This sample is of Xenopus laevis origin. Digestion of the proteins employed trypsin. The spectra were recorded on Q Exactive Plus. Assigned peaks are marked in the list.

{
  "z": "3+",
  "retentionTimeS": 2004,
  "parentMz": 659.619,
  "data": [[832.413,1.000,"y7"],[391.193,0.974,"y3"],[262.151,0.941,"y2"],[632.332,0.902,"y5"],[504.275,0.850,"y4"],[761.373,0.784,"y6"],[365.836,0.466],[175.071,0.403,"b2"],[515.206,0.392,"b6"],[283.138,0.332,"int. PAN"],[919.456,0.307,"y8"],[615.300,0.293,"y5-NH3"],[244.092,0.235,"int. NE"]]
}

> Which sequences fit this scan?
{"SSGDPANEGNESAEQIESR": "99%"}

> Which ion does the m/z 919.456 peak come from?
Identity of m/z 919.456: y8 - the last 8 residues (SAEQIESR), charge 1+.

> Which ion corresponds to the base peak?
The ion observed at m/z 832.413 is y7. It represents the last 7 residues (AEQIESR), charge 1+.